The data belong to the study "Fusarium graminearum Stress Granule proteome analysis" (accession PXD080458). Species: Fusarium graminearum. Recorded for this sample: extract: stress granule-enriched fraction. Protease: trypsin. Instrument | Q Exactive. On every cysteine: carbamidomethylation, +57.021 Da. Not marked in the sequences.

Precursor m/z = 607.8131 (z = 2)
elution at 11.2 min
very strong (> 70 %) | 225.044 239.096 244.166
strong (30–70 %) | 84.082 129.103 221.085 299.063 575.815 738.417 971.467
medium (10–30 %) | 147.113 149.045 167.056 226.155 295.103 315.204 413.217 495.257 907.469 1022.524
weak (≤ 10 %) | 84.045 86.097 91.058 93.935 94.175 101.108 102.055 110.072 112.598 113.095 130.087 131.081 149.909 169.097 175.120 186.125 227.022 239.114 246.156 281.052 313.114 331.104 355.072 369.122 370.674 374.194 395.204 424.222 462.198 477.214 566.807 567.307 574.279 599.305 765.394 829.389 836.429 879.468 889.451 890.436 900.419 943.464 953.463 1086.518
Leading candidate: KGGSM[Oxidation]PPSAAAPK
Confidence: secure, 99%
Modifications: oxidation on M5 | Formula: C51H87N15O17S | Theoretical neutral mass: 1213.6125 Da | Precursor error: -0.7 ppm | Matched intensity: 52% | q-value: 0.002 | From protein: End binding 1 protein (FUG_LOCUS103818, A0A1B0P444) | Residues: 118-130 | Organism: Gibberella zeae | Stretches of unproven order: K1-G2, G3-M5, P6-A9
Ion assignments:
  244.166 y2+
  575.815 precursor-CH4SO++
  84.082 imm K-NH3
  129.103 y1-H2O+
  738.417 y8+
  971.467 b11+
  907.469 b11-CH4SO+
  147.113 y1+
  226.155 y2-H2O+
  413.217 b5-CH4SO+
  315.204 y3+
  495.257 int PPSAAA
  1022.524 y12-CH4SO+
  829.389 b9+
  599.305 precursor-NH3++
  477.214 b5+
  130.087 y1-NH3+
  424.222 int PPSAA
  836.429 b10-CH4SO+
  101.108 a1+
  943.464 a11+
  186.125 b2+
  765.394 b9-CH4SO+
  370.674 b8-H2O++
  169.097 b2-NH3+